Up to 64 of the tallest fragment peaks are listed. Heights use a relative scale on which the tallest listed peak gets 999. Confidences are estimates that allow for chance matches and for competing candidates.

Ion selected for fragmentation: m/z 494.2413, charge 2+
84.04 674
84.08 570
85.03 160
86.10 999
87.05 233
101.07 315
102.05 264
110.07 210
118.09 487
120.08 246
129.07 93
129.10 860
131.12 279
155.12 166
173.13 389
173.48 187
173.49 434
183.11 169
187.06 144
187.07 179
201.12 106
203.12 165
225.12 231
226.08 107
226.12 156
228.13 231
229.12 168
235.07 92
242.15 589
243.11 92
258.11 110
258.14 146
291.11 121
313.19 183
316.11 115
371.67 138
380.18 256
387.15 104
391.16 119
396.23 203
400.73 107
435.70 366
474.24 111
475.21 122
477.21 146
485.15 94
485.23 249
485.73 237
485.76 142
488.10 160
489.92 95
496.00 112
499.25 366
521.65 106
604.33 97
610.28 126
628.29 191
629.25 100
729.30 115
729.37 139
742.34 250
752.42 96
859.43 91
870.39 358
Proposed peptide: LQAGEENQV
Confidence: high
Runners-up: none in contention
PTMs: none
Backbone bonds with an ion: 6 of 8
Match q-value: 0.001
Protein match: Mediator of RNA polymerase II transcription subunit 4 (MED4, Q9NPJ6)
Protein positions: 57-65
Taxon: Homo sapiens
Precursor neutral mass: 986.468 Da
Fragment matches:
- 84.04: immonium E-H2O
- 86.10: immonium L/I
- 87.05: immonium N
- 101.07: immonium Q
- 102.05: immonium E
- 118.09: y1
- 225.12: b2-NH3
- 228.13: y2-H2O
- 229.12: y2-NH3
- 242.15: b2
- 258.11: internal-AGE
- 313.19: b3
- 316.11: internal-GEE
- 387.15: internal-AGEE
- 485.23: p-H2O++
- 485.73: p-NH3++
- 499.25: b5
- 610.28: b6-H2O
- 628.29: b6
- 729.30: y7-NH3
- 742.34: b7
- 870.39: b8

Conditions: Material from Homo sapiens was analysed. Recorded for this sample: run type: fraction series; strain: SK-N-MC expressing HLA-A*02:01; material: cells; health: Ewing sarcoma; treatment: interferon gamma; dose: 100 IU/mL; time: 24 h; extract: HLA class I peptides (bb7.2 immunoprecipitation); fraction: 9. The analysis was done without digesting the sample with a protease. Precursors were fragmented using HCD; instrument: Orbitrap Fusion.